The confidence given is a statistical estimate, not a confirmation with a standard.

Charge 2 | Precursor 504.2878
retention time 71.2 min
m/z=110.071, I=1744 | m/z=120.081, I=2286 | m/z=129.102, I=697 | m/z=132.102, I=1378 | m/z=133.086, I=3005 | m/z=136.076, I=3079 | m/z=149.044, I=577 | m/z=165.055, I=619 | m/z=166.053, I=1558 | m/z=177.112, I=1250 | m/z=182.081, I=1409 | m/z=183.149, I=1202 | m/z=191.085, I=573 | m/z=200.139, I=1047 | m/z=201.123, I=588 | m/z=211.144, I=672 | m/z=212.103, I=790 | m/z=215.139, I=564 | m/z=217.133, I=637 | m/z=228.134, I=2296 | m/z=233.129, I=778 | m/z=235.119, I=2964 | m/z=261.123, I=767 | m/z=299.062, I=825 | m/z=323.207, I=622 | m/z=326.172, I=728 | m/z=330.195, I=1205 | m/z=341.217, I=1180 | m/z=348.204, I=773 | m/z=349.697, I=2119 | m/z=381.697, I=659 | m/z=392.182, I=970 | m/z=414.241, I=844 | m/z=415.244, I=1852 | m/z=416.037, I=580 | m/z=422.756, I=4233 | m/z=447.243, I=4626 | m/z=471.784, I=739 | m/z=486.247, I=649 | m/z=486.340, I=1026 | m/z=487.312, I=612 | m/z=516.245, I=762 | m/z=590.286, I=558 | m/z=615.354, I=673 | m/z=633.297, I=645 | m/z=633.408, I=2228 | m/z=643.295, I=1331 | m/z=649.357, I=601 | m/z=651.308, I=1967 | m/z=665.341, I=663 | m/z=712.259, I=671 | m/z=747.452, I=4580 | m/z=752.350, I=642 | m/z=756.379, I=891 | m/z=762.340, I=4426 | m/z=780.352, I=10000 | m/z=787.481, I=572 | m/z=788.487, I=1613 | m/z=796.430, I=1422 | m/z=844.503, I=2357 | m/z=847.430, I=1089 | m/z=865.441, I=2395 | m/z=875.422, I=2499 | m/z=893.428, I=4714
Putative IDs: {"YPNFIRVV": "near certain"}
Modified residues: none
Chemical formula: C49H74N12O11
Matched intensity: 22%
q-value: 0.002
From protein: Tyrosine aminotransferase (TAT, P17735)
Taxon: Homo sapiens
Neutral mass: 1006.561 Da
Order taken from the database: I5-V8
What each peak is: {"120.08": "imm. F", "136.08": "imm. Y", "233.13": "a2", "261.12": "b2", "414.24": "y7-NH3(2+)", "422.76": "y7(2+)", "486.34": "y4", "633.41": "y5", "747.45": "y6", "844.50": "y7"}

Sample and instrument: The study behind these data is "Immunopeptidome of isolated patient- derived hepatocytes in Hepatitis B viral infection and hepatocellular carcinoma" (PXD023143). Species of origin: Homo sapiens. Experimental condition: extract: HLA-I bound peptides (immunoprecipitation). There was no protease digestion in this experiment. Acquisition details: instrument Orbitrap Fusion Lumos, fragmentation HCD.